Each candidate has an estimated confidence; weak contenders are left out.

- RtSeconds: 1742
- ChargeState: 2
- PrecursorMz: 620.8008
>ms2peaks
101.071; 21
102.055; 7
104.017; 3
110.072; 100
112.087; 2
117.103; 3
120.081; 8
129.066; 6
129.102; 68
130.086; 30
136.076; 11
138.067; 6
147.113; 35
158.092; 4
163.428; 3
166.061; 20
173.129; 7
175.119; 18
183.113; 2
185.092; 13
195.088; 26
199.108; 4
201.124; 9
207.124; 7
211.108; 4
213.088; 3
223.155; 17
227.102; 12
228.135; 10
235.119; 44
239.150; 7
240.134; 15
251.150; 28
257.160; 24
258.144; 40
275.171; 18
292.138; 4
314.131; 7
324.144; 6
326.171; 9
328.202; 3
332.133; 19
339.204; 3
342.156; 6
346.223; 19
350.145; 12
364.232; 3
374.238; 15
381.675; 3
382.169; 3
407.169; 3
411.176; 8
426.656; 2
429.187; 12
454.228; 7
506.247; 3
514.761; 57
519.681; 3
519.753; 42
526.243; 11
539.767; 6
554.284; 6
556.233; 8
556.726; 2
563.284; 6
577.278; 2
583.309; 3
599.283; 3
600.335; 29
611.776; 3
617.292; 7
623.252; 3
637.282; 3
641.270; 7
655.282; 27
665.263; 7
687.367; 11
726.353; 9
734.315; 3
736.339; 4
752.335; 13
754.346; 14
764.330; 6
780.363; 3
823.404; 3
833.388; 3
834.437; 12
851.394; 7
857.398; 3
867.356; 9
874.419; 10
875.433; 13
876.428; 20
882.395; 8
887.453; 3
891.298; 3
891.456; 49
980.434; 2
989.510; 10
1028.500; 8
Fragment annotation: y1 +K = 147.11 | y2 +Q = 275.17 | y3 +V = 374.24 | y5 +PE = 600.34 | y6 +S = 687.37 | y7 +F = 834.44 | y8 +G = 891.46 | y9 +H = 1028.50 | y9++ = 514.76 | y10++ +P = 563.28 | b2 +DP = 213.09 | b3 +H = 350.15 | b4 +G = 407.17 | b6 +FS = 641.27 | b8 +PE = 867.36 | y1-H2O = 129.10 | y1-NH3 = 130.09 | y2-H2O = 257.16 | y2-NH3 = 258.14 | y5-NH3 = 583.31 | y8-NH3 = 874.42 | y9-NH3++ = 506.25 | y10-H2O++ = 554.28 | b3-H2O = 332.13 | b6-H2O = 623.25 | a2 = 185.09 | HG internal = 195.09 | PE-CO internal = 199.11 | PH-CO internal = 207.12 | PE internal = 227.10 | VQ internal = 228.14 | PH internal = 235.12 | PHG internal = 292.14 | PEV internal = 326.17 | HGF internal = 342.16 | HGFS internal = 429.19 | PEVQ internal = 454.23 | PHGFS internal = 526.24 | Q immonium = 101.07 | E immonium = 102.06 | H immonium = 110.07 | F immonium = 120.08
Proposed peptides:
- DPHGFSPEVQK (firm, 99%)
Chemical formula: C55H81N15O18
Taxon: Sus scrofa
Residues whose order the peaks leave open: P7-E8

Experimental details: Biological source: Sus scrofa domesticus. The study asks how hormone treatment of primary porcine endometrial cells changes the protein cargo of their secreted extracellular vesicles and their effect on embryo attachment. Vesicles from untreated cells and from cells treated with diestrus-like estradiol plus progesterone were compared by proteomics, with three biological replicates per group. Sample details: strain: primary endometrial cells; material: extracellular vesicles from cell culture medium; medium: DMEM without fetal bovine serum. Cleavage enzyme: trypsin. What were the spectra measured on? Q Exactive.